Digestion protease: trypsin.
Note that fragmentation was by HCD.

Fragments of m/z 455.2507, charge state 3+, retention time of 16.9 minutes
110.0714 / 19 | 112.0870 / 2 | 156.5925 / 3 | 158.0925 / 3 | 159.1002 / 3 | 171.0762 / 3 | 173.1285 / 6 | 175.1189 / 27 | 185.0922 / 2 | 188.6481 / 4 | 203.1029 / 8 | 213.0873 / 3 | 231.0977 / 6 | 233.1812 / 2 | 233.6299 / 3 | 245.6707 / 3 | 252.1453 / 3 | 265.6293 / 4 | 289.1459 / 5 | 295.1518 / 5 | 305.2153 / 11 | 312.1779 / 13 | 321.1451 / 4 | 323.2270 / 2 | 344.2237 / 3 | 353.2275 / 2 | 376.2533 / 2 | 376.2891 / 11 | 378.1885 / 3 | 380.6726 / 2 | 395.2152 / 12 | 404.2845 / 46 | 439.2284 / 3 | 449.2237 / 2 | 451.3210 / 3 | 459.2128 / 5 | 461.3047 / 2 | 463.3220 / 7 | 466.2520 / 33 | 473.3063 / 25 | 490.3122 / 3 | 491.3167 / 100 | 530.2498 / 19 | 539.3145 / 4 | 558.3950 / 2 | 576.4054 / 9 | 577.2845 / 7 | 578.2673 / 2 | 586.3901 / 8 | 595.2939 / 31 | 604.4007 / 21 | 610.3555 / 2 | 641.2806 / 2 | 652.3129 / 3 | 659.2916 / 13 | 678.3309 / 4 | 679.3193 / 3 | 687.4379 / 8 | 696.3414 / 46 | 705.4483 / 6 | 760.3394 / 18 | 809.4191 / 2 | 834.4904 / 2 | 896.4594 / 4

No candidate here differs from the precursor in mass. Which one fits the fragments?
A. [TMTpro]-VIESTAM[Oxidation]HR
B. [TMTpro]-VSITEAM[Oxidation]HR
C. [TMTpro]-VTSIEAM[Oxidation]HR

Option B.

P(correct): 0.99
Matched peaks: H immonium 110.0714 | R-NH3 immonium 112.0870 | y2^2 156.5925 | y1-NH3 158.0925 | y1 175.1189 | int. TE-CO 203.1029 | int. TE-H2O 213.0873 | int. TE 231.0977 | y4-CH4SO^2 233.6299 | y4^2 265.6293 | y2-NH3 295.1518 | cleaved tag 305.2153 | y2 312.1779 | y5-H2O^2 321.1451 | a1 376.2891 | y6^2 380.6726 | y3-CH4SO 395.2152 | b1 404.2845 | y3 459.2128 | a2 463.3220 | y4-CH4SO 466.2520 | b2-H2O 473.3063 | b2 491.3167 | y4 530.2498 | a3 576.4054 | b3-H2O 586.3901 | y5-CH4SO 595.2939 | b3 604.4007 | y5-H2O 641.2806 | y5 659.2916 | b4-H2O 687.4379 | y6-CH4SO 696.3414 | b4 705.4483 | y6 760.3394 | b5 834.4904 | y8-CH4SO 896.4594